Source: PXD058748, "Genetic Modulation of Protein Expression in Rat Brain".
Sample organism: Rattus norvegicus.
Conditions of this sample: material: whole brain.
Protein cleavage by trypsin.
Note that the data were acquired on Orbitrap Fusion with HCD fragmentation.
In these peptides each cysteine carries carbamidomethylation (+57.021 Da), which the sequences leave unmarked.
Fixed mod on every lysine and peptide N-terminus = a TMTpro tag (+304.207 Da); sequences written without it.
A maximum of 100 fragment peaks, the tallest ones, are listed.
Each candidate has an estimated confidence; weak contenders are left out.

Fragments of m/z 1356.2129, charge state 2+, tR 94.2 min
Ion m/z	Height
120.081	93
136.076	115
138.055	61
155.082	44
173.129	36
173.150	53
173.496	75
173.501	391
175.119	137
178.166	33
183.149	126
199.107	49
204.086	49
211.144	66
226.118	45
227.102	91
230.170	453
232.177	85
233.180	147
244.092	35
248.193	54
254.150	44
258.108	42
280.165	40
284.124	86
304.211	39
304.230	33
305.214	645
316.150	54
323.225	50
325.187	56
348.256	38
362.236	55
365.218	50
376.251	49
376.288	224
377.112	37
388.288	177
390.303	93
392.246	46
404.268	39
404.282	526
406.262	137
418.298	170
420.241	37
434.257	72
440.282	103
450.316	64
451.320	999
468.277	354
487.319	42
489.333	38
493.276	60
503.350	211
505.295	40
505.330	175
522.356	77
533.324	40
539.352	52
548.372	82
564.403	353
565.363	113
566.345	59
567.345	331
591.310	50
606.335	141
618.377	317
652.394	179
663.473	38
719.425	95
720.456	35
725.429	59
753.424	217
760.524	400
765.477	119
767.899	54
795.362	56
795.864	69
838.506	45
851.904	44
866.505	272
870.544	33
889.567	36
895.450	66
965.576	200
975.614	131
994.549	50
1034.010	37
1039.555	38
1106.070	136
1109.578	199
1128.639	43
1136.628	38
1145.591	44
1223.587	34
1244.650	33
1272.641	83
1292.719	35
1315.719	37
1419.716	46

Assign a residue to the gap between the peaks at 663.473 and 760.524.
Taking the difference yields 97.051, in agreement with proline (P), residue mass 97.053.

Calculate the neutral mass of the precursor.
With 1.00728 as the proton mass, (m/z − 1.00728) × 2 = 2710.411 Da.

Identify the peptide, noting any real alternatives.
VVDTFQDYFGVCSEPVIK
How sure: 99%

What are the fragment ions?
y1 451.32
y2 564.40
y3 663.47
y4 760.52
y5 889.57
y7 1136.63
y9 1292.72
b1 404.28
b2 503.35
b3 618.38
b4 719.43
b6 994.55
b7 1109.58
b8 1272.64
b9 1419.72
a1 376.29
a8 1244.65
internal VDT 316.15
internal CSE 377.11
imm. F 120.08
imm. Y 136.08
whole tag 305.21

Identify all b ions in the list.
b1, b2, b3, b4, b6, b7, b8 and b9.